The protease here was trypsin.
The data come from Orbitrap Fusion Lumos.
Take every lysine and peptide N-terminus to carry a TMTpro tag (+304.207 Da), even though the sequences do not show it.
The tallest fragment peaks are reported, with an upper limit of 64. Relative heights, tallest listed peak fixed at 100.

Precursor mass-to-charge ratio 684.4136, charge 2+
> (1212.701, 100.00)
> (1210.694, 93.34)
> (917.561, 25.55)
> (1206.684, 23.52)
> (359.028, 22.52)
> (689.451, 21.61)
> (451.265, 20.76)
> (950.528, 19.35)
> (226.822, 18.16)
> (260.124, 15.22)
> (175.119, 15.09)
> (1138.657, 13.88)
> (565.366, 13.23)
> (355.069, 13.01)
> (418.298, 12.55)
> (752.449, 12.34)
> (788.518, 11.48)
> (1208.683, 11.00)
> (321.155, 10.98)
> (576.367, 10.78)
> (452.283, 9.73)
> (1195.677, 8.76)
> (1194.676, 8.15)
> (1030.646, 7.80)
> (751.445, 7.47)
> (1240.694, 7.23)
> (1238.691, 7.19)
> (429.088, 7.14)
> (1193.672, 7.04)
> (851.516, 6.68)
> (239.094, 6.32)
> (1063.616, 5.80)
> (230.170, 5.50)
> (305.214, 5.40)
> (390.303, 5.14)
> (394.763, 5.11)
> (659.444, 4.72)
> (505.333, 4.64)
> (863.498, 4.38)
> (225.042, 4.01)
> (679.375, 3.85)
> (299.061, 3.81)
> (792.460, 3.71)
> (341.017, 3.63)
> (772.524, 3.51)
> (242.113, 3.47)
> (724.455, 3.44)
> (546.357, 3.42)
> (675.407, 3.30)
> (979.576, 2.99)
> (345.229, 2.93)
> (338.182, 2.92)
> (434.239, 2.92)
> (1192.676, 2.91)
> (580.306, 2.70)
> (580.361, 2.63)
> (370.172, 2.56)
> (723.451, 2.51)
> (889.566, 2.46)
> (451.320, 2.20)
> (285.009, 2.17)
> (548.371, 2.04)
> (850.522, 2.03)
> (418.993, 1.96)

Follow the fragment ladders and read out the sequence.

With m/z 684.4136 and charge 2+, the precursor has a neutral mass of 1366.813 Da.

Reading the y ions from the C-terminus, with water plus a proton (19.018) as the start:
y1 175.119: +156.101 = R
y2 338.182: +163.063 = Y
y3 451.265: +113.083 = L/I
y4 580.306: +129.041 = E
y5 679.375: +99.069 = V
y6 792.460: +113.085 = L/I
y7 863.498: +71.038 = A
y8 950.528: +87.030 = S
What is left from the last y ion to MH+: 417.29 = L/I with the terminal +304.21

b series (read from the N-terminus; start 1.007, a proton):
b1 418.298: +417.291 = L/I with the terminal +304.21
b2 505.333: +87.035 = S
b3 576.367: +71.034 = A
b4 689.451: +113.084 = L/I
b5 788.518: +99.067 = V
b6 917.561: +129.043 = E
b7 1030.646: +113.085 = L/I
The gap from the last b ion to the whole peptide (MH+, less water) is 319.16, which corresponds to a mass that would fit R + Y

The spectrum is assigned to LSALVEIYR, calculated mass 1366.814 Da. These steps cannot tell L from I.

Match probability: 0.99
Identified fragments: b6 (917.561); b4 (689.451); y3 (451.265); y8 (950.528); y1 (175.119); b1 (418.298); b5 (788.518); y2-NH3 (321.155); b3 (576.367); b7 (1030.646); tag ion (305.214); a1 (390.303); b2 (505.333); y7 (863.498); y5 (679.375); y6 (792.460); p-H2O²⁺ (675.407); y2 (338.182); y3-NH3 (434.239); y4 (580.306); a6 (889.566); a3 (548.371)